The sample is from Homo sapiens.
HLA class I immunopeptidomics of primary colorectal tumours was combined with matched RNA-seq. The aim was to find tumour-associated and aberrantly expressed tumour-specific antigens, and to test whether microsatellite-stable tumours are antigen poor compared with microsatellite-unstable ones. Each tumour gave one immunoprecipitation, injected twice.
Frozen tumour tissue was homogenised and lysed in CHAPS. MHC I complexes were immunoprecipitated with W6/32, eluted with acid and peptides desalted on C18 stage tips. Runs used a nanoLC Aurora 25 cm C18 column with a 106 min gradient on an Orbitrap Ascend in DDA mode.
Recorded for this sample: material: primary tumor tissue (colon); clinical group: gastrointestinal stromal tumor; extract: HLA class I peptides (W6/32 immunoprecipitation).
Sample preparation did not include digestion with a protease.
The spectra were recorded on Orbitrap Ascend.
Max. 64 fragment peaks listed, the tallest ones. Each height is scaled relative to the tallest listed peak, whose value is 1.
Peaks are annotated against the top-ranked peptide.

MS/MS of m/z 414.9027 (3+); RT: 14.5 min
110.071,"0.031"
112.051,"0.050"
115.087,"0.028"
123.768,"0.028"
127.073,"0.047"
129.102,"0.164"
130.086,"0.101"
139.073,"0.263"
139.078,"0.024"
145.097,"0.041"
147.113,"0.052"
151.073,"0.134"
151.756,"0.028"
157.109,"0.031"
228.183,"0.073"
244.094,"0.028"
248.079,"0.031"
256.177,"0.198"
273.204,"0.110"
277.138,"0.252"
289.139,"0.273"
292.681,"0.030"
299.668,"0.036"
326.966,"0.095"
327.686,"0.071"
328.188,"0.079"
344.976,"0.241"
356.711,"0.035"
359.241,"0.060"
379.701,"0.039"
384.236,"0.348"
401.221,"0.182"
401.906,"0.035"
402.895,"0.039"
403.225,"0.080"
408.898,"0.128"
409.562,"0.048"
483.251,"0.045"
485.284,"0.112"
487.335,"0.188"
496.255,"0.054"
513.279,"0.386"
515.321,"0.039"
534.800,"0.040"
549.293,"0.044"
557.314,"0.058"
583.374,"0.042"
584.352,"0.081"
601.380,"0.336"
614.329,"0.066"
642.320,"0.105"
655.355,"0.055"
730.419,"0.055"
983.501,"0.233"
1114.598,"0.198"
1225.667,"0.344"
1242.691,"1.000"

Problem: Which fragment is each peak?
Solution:
147.113 y1
487.335 y4
601.380 y5
730.419 y6
256.177 b2
384.236 b3
513.279 b4
642.320 b5
983.501 b8
129.102 y1-H2O
130.086 y1-NH3
584.352 y5-NH3
292.681 y5-NH3^2+
356.711 y6-H2O^2+
534.800 y9-H2O^2+
496.255 b4-NH3
483.251 b8-H2O^2+
228.183 a2
485.284 a4
614.329 a5
408.898 prec-H2O^3+
1242.691 prec

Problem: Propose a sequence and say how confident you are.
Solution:
  RVQEENARLK [confident]

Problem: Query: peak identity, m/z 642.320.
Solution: The peak at m/z 642.320 belongs to b5, i.e. the first 5 residues (RVQEE), charge 1+.

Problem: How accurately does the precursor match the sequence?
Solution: The expected m/z is 414.9020, making the error +1.8 ppm.

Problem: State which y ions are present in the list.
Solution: y1, y4, y5 and y6.